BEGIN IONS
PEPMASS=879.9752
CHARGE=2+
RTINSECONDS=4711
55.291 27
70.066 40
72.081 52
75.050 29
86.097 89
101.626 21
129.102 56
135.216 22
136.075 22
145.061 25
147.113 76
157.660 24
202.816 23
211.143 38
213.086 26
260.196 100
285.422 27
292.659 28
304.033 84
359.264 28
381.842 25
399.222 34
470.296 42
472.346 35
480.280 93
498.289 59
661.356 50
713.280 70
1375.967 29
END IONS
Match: LPTSVYPNHYDIVIK (prob. 98%)
Precursor mass error: +0.4 ppm | Bonds covered: 8 of 14 | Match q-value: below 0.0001 | Order not shown by the fragments: L1-P2, T3-S4, P7-D11
Matched peaks:
70.066  imm(P)
72.081  imm(V)
86.097  imm(L/I)
129.102  y1-H2O
136.075  imm(Y)
147.113  y1
211.143  b2
260.196  y2
359.264  y3
399.222  b4
470.296  a5
472.346  y4
480.280  b5-H2O
498.289  b5
661.356  b6

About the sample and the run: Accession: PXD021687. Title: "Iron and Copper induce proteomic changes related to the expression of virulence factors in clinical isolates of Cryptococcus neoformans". organism=Cryptococcus neoformans VNI. The proteins were cleaved with trypsin. Note that the instrument was Q Exactive HF.